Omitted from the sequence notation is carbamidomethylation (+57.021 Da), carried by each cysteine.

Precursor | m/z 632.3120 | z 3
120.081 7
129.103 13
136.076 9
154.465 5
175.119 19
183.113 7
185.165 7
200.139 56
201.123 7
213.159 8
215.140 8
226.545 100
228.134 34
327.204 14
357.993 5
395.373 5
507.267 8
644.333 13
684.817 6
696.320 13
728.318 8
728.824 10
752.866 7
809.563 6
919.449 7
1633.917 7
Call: NIVLSGGSTM(ox)FQHFGQR (99%)
Modified residues: oxidation on M10; Molecular formula: C82H127N25O25S; Precursor error: -0.7 ppm; Intensity explained: 54%; Order not shown by the fragments: N1-I2, G6-M10, F11-Q12, F14-Q16
Peak labels: 175.119 -> y1, 507.267 -> y4, 644.333 -> y5, 919.449 -> y7, 684.817 -> y12^2, 728.318 -> y13^2, 228.134 -> b2, 327.204 -> b3, 200.139 -> a2, 183.113 -> internal-LS-H2O, 185.165 -> internal-IV-CO, 201.123 -> internal-LS, 213.159 -> internal-IV, 120.081 -> immonium F, 728.824 -> y13^2 13C

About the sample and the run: The analysed material came from Fomitopsis pinicola. Peptides were generated by digestion with trypsin. The spectra were recorded on Orbitrap Exploris 480.